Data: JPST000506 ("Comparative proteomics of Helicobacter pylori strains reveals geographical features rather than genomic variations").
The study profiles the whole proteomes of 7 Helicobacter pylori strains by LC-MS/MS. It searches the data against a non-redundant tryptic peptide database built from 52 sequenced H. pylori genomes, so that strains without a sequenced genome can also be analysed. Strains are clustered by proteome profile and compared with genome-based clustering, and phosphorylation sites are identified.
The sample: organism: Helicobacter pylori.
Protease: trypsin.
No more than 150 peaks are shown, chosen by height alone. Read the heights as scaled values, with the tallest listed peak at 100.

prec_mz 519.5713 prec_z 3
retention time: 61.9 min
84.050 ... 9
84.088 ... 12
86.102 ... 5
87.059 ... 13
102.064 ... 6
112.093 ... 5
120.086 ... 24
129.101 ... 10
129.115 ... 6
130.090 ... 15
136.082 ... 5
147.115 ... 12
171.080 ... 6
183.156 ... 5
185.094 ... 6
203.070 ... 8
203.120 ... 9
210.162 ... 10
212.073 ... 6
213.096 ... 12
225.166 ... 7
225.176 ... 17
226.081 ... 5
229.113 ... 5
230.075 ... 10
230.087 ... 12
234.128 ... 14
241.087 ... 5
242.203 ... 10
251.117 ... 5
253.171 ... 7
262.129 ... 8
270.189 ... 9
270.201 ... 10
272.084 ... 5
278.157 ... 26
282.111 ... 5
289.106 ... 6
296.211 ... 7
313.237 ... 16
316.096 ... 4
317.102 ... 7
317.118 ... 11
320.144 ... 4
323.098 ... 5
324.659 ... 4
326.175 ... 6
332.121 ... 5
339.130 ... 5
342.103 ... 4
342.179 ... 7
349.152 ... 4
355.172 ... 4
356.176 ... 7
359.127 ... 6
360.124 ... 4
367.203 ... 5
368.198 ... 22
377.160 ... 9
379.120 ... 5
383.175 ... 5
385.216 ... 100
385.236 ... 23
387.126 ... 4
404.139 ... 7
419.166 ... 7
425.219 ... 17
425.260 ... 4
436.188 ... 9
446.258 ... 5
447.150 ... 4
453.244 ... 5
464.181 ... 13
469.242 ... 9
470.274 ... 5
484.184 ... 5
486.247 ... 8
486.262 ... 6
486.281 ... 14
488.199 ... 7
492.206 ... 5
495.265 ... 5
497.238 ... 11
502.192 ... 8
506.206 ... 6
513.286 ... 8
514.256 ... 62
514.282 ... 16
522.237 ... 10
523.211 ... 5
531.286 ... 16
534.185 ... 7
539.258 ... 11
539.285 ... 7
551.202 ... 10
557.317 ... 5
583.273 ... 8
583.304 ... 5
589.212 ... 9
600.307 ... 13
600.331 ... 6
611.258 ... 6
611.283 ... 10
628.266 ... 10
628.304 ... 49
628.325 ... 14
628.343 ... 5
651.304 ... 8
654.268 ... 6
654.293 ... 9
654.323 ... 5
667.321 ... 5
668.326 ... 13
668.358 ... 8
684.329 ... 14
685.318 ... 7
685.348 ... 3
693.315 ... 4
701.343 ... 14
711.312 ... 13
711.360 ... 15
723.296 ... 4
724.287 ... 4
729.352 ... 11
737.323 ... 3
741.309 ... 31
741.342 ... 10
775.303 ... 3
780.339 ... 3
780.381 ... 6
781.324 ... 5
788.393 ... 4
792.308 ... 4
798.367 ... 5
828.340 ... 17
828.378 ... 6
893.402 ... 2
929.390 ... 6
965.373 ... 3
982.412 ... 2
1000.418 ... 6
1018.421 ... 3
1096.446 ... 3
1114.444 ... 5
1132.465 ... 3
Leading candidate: RLDENTSSDNFMK - very strong
Modifications: none
Chemical formula: C63H101N19O25S
Precursor error: -1.0 ppm
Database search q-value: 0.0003
Order not shown by the fragments: R1-L2
Marked peaks:
147.115 → y1 +K
278.157 → y2 +M
425.219 → y3 +F
539.258 → y4 +N
654.293 → y5 +D
741.309 → y6 +S
828.340 → y7 +S
929.390 → y8 +T
522.237 → y9^2+ +N
270.189 → b2 +RL
385.216 → b3 +D
514.256 → b4 +E
628.304 → b5 +N
729.352 → b6 +T
1018.421 → b9 +SSD
1132.465 → b10 +N
129.101 → y1-18
723.296 → y6-18
724.287 → y6-17
253.171 → b2-17
367.203 → b3-18
368.198 → b3-17
497.238 → b4-17
611.283 → b5-17
356.176 → b6-18^2+
798.367 → b7-18
1000.418 → b9-18
129.115 → a1
486.262 → a4
600.307 → a5
404.139 → int SSDN